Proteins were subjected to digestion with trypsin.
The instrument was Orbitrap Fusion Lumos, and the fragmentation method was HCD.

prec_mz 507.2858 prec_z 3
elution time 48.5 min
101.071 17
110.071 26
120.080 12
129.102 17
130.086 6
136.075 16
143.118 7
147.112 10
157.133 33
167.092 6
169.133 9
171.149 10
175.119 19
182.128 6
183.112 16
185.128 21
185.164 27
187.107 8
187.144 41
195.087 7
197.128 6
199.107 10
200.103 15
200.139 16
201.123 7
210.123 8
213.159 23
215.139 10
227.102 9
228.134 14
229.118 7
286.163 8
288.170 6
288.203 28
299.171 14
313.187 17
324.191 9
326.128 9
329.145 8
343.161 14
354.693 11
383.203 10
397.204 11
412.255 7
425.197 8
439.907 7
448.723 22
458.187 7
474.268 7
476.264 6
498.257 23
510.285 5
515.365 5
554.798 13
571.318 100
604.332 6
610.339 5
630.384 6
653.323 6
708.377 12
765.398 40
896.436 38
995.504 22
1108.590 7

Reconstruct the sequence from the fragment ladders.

Precursor at m/z 507.2858 and 3+, hence neutral mass 1518.836 Da.

Reading from the C-terminal end, the y series starts at water plus a proton (19.018):
y1 175.119: +156.101 = R
y2 288.203: +113.084 = L/I
y 474.268: +186.065 = a gap that could be W, or A + D, or E + G
y 571.318: +97.050 = P
y 708.377: +137.059 = H
y 765.398: +57.021 = G
y 896.436: +131.038 = M
y 995.504: +99.068 = V
y 1108.590: +113.086 = L/I
Mass difference, last y ion to MH+: 411.25 = a stretch of undetermined residues

Series: b; read from: N-terminus; start: a proton (1.007):
b2 185.128: +184.121 = a gap that could be A + L/I
b3 313.187: +128.059 = Q
b4 412.255: +99.068 = V

The steps fix [184.121]QVLVMGHP[186.065]LR, where a mass stands for residues that they leave open. Any L could be I.

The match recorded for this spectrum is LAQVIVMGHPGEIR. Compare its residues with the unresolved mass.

LA accounts for the 184.121 gap (calc. 184.121).
GE accounts for the 186.065 gap (calc. 186.064).
The whole peptide comes to 1518.834 Da, against 1518.836 measured.

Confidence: firm
What each peak is: 101.071 = imm. Q, 110.071 = imm. H, 157.133 = a2, 167.092 = internal-GH-CO, 175.119 = y1, 185.128 = b2, 185.164 = internal-VI-CO, 195.087 = internal-GH, 200.103 = internal-AQ, 200.139 = internal-QV-CO, 213.159 = internal-VI, 228.134 = internal-QV, 286.163 = y5++, 288.203 = y2, 299.171 = internal-AQV, 313.187 = b3, 326.128 = internal-MGH, 354.693 = y6++, 383.203 = y7++, 397.204 = internal-PGEI, 412.255 = b4, 425.197 = internal-VMGH, 448.723 = y8++, 474.268 = y4, 498.257 = y9++, 554.798 = y10++, 571.318 = y5, 604.332 = y11++, 708.377 = y6, 765.398 = y7, 896.436 = y8, 995.504 = y9, 1108.590 = y10